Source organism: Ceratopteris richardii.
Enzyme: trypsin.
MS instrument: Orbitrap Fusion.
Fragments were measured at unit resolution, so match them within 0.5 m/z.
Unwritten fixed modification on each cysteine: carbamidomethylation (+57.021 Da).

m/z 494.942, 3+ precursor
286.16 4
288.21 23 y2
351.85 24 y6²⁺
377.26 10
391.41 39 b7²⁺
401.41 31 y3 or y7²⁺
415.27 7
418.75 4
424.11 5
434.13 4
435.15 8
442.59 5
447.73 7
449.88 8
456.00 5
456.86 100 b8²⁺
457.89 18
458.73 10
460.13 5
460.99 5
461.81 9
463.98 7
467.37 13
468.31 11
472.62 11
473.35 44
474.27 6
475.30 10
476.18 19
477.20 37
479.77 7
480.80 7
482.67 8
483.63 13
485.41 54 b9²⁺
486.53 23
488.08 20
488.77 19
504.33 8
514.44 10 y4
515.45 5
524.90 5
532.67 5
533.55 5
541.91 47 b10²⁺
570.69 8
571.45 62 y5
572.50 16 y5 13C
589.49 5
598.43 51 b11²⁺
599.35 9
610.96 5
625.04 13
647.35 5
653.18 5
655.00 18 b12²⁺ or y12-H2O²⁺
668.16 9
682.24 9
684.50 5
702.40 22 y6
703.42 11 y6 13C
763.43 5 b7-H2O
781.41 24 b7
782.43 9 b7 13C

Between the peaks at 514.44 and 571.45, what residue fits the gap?
The separation is 57.01, consistent with glycine (G) at residue mass 57.02.

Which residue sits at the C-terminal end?
R (arginine).

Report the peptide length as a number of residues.
13 amino acid residues.

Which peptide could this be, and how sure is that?
RPPDTDVMGLLLR
How sure: 99%

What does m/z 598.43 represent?
Ion: b11²⁺. m/z: 598.43. Corresponds to the first 11 residues (RPPDTDVMGLL), charge 2+.

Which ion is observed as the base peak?
You are looking at b8²⁺ at m/z 456.86, which corresponds to the first 8 residues (RPPDTDVM), charge 2+.

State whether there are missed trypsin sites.
Missed cleavages: none.

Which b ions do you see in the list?
b7, b8, b9, b10 and b11.